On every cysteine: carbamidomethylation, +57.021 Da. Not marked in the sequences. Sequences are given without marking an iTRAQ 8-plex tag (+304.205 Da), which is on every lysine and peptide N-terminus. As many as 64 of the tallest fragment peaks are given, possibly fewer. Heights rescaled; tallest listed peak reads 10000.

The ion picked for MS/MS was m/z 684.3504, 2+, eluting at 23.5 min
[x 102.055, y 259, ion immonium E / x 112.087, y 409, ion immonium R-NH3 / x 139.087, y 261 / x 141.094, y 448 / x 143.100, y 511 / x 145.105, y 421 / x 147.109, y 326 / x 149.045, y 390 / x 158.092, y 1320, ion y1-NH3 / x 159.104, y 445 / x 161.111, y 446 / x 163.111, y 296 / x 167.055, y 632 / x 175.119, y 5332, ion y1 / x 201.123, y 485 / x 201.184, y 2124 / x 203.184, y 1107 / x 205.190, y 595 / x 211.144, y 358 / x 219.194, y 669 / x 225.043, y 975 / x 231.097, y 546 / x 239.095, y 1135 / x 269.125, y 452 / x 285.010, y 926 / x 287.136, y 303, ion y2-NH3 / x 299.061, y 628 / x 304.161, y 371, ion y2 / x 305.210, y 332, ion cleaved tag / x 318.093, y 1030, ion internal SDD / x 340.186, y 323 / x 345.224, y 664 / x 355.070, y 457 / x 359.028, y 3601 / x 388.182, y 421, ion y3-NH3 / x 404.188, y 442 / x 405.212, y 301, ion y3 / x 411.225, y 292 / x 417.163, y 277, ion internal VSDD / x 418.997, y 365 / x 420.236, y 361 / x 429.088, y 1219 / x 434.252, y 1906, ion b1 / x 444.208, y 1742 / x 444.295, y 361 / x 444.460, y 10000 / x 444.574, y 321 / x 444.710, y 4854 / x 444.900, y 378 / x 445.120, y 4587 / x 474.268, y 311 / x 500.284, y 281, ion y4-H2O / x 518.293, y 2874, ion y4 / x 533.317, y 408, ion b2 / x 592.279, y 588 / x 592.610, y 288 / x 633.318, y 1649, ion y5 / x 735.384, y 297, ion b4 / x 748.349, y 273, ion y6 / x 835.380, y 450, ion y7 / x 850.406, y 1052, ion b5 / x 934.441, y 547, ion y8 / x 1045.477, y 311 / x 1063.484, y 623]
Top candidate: Q[Deamidated]VSDDLTER [confident]
Chemical formula: C49[13C]7H94N15[15N]O23; Calculated mass: 1366.6883 Da; Share of listed intensity explained: 30%; Backbone bonds with an ion: 8 of 8; Stretches of unproven order: none

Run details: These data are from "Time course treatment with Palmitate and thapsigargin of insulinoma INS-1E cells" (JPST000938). Species of origin: Rattus rattus. Cleaved with trypsin. These are HCD spectra acquired on LTQ Orbitrap Velos.